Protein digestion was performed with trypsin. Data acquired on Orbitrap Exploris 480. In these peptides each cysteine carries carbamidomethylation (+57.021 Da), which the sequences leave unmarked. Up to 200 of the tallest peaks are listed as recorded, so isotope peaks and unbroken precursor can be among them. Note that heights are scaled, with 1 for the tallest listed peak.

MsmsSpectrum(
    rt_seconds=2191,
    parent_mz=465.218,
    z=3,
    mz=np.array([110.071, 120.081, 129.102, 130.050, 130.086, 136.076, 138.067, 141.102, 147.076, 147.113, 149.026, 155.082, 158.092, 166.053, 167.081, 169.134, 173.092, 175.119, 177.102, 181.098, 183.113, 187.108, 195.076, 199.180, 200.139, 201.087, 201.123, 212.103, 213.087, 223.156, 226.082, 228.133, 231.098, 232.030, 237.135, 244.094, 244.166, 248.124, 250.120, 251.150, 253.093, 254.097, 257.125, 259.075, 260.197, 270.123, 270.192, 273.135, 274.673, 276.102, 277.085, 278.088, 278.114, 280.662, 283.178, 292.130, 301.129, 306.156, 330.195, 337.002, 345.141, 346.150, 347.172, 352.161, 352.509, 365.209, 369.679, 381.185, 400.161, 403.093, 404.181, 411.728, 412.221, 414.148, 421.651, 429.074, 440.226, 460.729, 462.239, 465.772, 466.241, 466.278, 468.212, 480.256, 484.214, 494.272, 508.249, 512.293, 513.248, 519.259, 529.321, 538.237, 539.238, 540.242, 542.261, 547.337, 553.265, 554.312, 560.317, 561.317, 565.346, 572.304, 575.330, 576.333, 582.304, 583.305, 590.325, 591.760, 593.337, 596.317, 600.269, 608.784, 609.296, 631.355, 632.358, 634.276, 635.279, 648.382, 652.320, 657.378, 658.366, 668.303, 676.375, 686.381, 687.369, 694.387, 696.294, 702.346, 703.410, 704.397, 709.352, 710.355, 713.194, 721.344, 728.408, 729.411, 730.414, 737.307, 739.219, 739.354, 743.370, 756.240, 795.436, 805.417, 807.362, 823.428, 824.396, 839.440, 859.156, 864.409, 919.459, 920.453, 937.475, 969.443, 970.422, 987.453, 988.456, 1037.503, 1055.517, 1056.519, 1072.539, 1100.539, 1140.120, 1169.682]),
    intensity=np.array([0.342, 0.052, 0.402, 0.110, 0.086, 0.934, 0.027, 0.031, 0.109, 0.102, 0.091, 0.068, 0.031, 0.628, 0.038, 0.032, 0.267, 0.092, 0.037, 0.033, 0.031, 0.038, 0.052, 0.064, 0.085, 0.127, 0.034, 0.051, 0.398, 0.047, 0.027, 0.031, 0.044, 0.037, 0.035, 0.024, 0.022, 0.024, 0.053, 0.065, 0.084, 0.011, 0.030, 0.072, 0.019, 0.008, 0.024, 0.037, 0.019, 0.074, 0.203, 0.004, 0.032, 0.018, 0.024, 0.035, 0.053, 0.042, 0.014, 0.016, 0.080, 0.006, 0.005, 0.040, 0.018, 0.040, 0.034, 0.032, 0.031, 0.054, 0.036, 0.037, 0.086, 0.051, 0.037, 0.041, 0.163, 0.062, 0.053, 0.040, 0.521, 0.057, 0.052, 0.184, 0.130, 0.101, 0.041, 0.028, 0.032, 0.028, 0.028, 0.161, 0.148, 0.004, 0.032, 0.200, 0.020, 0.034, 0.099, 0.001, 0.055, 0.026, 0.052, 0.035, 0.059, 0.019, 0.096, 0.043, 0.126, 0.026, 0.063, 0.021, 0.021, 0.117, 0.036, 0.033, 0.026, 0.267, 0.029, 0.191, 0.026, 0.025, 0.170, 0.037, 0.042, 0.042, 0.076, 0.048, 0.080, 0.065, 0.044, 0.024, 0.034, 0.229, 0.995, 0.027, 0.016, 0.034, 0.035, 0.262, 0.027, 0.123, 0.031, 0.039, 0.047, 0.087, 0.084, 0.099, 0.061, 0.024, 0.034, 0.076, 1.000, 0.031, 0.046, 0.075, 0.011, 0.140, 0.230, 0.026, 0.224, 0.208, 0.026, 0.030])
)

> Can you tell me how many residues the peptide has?
A total of 11 residues.

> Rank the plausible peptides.
IKDHVTENYQM[Oxidation] - near certain, 98%

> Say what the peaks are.
H immonium 110.071; Y immonium 136.076; y1 166.053; y2-H2O 276.102; y2-NH3 277.085; y2-NH3 13C 278.088; TEN internal 345.141; DHV internal 352.161; KDH internal 381.185; b7++ 412.221; b8-NH3++ 460.729; a4 466.278; KDHV internal 480.256; b4 494.272; b9-NH3++ 542.261; a5 565.346; b5-H2O 575.330; b5-H2O 13C 576.333; b5 593.337; b6-H2O 676.375; b6 694.387; y6-CH4SO 737.307; a7 795.436; b7-H2O 805.417; b7 823.428; b8-H2O 919.459; b8-NH3 920.453; b8 937.475; a9 1072.539; b9 1100.539

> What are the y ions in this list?
y1.